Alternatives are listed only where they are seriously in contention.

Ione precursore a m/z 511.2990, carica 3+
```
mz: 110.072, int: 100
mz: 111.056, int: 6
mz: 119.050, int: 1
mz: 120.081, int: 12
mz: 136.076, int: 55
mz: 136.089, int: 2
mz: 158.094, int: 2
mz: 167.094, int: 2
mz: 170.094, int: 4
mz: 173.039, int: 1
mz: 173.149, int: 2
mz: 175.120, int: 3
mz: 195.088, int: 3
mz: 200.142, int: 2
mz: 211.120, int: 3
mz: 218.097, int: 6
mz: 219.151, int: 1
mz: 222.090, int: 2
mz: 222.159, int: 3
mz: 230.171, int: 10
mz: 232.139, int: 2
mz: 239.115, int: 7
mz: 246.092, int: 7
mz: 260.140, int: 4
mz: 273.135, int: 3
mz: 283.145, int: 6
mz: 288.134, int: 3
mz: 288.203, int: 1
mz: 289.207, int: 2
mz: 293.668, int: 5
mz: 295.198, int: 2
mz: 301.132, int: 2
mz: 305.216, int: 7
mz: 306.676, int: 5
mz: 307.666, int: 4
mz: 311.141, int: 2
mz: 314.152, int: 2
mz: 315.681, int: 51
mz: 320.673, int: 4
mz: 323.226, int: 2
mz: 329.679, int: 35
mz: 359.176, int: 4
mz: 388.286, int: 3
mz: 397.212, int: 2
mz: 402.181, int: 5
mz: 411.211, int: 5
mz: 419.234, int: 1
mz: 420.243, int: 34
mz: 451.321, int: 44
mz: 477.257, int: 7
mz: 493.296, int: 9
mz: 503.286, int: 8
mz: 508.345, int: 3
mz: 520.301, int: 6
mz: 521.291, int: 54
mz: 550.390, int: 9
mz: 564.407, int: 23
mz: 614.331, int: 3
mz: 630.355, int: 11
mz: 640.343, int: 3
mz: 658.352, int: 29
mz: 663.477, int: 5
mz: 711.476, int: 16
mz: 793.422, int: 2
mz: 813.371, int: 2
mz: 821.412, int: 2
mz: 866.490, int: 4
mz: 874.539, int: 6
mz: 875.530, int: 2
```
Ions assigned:
110.07,imm. H
136.08,imm. Y
521.29,b2
451.32,y1
329.68,b3(2+)
420.24,b1
658.35,b3
564.41,y2
711.48,y3
120.08,imm. F
630.36,a3
493.30,a2
503.29,b2-H2O
305.22,whole tag
239.12,internal TH
283.15,internal YF-CO
874.54,y4
411.21,b4(2+)
402.18,internal THY
320.67,b3-H2O(2+)
211.12,internal TH-CO
273.14,internal HY-CO
640.34,b3-H2O
821.41,b4
793.42,a4
311.14,internal YF
301.13,internal HY
Matches:
  [TMTpro]-DTHYFIK[TMTpro] 99%
Calculated monoisotopic mass: 1530.8692 Da
Cleavages seen: 6 of 6
Precursor neutral mass: 1530.875 Da
Residues the ladder does not order: none

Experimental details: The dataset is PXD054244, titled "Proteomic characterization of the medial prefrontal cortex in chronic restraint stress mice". The sample derives from Mus musculus. Sample details: material: medial prefrontal cortex. The enzyme used for digestion was trypsin. The mass spectrometer was Orbitrap Fusion Lumos.